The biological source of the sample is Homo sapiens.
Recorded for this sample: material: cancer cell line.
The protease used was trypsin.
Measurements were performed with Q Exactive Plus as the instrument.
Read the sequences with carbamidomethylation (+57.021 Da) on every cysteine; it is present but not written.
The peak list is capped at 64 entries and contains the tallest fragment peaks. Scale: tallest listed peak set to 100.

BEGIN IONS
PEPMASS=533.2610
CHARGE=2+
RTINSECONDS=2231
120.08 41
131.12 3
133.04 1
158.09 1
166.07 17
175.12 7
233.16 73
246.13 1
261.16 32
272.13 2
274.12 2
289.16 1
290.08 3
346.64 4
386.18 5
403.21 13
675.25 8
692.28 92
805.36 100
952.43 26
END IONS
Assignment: IFICENNR [confident, 99%]
Mods: only the fixed ones
Elemental formula: C45H72N14O14S
Monoisotopic mass: 1064.5073 Da
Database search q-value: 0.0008
Measured neutral mass: 1064.507 Da
Specificity: one end was not made by the enzyme
Order not shown by the fragments: C4-E5
Interpreted peaks: 120.08 -> imm. F; 133.04 -> imm. C(cam); 158.09 -> y_1-NH3; 175.12 -> y_1; 233.16 -> a_2; 246.13 -> int IC-CO; 261.16 -> b_2; 272.13 -> y_2-NH3; 274.12 -> int IC; 289.16 -> y_2; 290.08 -> int CE; 346.64 -> y_5^2+; 386.18 -> y_3-NH3; 403.21 -> y_3; 675.25 -> y_5-NH3; 692.28 -> y_5; 805.36 -> y_6; 952.43 -> y_7